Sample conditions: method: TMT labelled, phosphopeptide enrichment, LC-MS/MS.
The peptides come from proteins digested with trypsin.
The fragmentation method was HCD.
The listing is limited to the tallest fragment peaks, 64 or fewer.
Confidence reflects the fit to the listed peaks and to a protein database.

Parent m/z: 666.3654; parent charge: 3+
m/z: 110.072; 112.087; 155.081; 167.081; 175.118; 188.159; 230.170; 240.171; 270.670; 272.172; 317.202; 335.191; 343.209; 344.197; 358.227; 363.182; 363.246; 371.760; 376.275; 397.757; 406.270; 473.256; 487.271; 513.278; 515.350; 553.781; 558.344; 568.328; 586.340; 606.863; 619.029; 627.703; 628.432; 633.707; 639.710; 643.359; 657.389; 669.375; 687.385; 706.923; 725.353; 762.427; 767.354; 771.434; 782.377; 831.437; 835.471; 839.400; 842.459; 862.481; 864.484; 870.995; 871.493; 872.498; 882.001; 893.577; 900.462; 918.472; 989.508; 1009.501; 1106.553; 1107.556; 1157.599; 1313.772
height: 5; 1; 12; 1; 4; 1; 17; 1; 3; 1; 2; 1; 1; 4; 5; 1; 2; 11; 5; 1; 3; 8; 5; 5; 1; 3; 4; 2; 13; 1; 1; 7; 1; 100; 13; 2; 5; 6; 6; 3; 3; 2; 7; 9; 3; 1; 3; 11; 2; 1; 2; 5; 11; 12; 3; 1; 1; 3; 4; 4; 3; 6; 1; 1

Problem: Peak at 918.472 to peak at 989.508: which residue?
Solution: Difference 71.036, in line with alanine (A) (residue mass 71.037).

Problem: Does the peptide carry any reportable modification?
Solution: Yes. Mods: a TMT 6/10/11-plex tag on the N-terminus, phosphorylation on S10 and a TMT 6/10/11-plex tag on K14.

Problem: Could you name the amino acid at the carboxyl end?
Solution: Lysine, K.

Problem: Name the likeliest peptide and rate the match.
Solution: [+229.1629]-QEVTGSSAVS[+79.9663]PIRK[+229.1629], 0.99

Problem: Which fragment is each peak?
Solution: 633.707 prec-H3PO4+++, 230.170 whole tag, 586.340 b3, 371.760 y4++, 669.375 b4-H2O, 687.385 b4, 657.389 y11-H3PO4++, 358.227 b1, 376.275 y1, 487.271 b2, 558.344 a3, 989.508 b8, 706.923 y12-H3PO4++, 406.270 y5-H3PO4++, 918.472 b7, 363.246 y4-NH3++, 568.328 b3-H2O, 762.427 b13-H3PO4++, 1157.599 b10-H3PO4, 515.350 y2-NH3, 900.462 b7-H2O, 1313.772 y11-H3PO4, 628.432 y3-NH3, 831.437 b6, 606.863 y10-H3PO4++, 112.087 R-NH3 immonium